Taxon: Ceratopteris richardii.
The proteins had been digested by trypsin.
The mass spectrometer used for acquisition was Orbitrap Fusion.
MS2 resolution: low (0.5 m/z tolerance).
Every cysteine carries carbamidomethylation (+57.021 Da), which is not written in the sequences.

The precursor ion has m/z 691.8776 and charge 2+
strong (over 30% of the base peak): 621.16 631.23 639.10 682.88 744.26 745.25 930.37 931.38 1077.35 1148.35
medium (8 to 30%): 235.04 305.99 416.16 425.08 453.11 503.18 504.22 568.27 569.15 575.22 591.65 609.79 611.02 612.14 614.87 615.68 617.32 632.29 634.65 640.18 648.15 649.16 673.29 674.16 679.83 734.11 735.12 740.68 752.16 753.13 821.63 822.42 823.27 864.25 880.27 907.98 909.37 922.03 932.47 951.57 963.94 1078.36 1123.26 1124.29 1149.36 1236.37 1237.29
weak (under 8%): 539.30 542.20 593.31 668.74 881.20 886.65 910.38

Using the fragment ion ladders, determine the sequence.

The neutral mass calculated from the precursor m/z 691.8776 and charge 2+ is 1381.741 Da.

With water plus a proton (19.018) as the starting point, the y ladder from the C-terminus reads:
y? 416.16: +397.14 = an unread stretch
y? 503.18: +87.02 = S
y? 631.23: +128.05 = K/Q
y? 744.26: +113.03 = L/I
y? 930.37: +186.11 = W
y? 1077.35: +146.98 = F
y? 1148.35: +71.00 = A
Last y ion to whole peptide (MH+): 234.40 = a gap consistent with A + Y, or F + S, or H + P, or M(+15.99) + S

The b ions, taken from the N-terminus, build up from a proton (1.007):
b2 235.04: +234.03 = a gap consistent with A + Y, or F + S, or H + P, or M(+15.99) + S
b3 305.99: +70.95 = A
b4 453.11: +147.12 = F
b5 639.10: +185.99 = W
b6 752.16: +113.06 = L/I
b7 880.27: +128.11 = K/Q
b? 1123.26: +242.99 = a gap consistent with D + K/Q, or E + N, or G + W, or R + S
b? 1236.37: +113.11 = L/I
Delta (MH+ - H2O - last b): 128.37 = K/Q

From b 1123.26, y 416.16 and the neutral mass: 155.66 = a gap consistent with R, or G + V

Sequence with mass gaps: {234.03}AFWL(K/Q)S{155.66}L(K/Q). Any L could be I.

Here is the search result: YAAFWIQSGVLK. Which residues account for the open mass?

Gap 234.03 -> YA (234.100)
Gap 155.66 -> GV (156.090)
The whole peptide comes to 1381.739 Da, against 1381.741 measured.

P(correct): 0.99
Identified fragments: {"b2": 235.04, "b3": 305.99, "y4": 416.16, "a4": 425.08, "b4": 453.11, "y5": 503.18, "y5 iso1": 504.22, "y9^2": 539.30, "b5-18": 621.16, "y6": 631.23, "y6 iso1": 632.29, "b5": 639.10, "b5 iso1": 640.18, "p-18^2": 682.88, "b6-18": 734.11, "y7": 744.26, "y7 iso1": 745.25, "b6": 752.16, "b6 iso1": 753.13, "b7": 880.27, "y8": 930.37, "y9": 1077.35, "b10": 1123.26, "b10 iso1": 1124.29, "y10": 1148.35, "y10 iso1": 1149.36, "b11": 1236.37}